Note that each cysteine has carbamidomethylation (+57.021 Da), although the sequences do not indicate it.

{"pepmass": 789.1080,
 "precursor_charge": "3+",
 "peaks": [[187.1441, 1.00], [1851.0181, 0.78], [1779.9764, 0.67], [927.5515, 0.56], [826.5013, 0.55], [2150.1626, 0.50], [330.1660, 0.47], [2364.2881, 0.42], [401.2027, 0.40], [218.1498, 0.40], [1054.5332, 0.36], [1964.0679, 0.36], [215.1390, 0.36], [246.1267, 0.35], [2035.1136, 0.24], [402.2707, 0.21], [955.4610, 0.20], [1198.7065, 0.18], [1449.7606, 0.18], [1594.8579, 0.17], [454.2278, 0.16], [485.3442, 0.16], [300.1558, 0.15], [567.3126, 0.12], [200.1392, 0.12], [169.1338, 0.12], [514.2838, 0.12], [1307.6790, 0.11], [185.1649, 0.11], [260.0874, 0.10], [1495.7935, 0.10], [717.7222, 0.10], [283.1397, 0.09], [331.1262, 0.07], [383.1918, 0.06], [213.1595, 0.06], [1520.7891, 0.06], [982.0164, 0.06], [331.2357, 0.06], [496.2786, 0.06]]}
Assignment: LVSVSHMSNVLGTITPINEIIK 90%
Molecular formula: C105H181N27O32S; Backbone bonds with an ion: 7 of 21; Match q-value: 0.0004
Matched peaks:
187.1441  y3(2+)
826.5013  y7
927.5515  y8
1198.7065  y11
213.1595  b2
955.4610  b9
1054.5332  b10
1307.6790  b13-H2O
185.1649  a2
454.2278  internal PINE
567.3126  internal PINEI
Likely co-fragmented peptide: TLDALAGKVPRPWDEVVDAIAK (3+), giving b2 215.1390, y2 218.1498, b3 330.1660, y3 331.2357, b4 401.2027, y4 402.2707, b5 514.2838, y13 1495.7935, y14 1594.8579, y16 1779.9764, y17 1851.0181, y20 2150.1626

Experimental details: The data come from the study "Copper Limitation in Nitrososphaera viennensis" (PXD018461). The sample analysed here came from Nitrososphaera viennensis EN76. Digestion: trypsin. Note that the instrument was Q Exactive Plus. Fragment peaks have been charge-reduced to 1+ wherever their charge could be determined.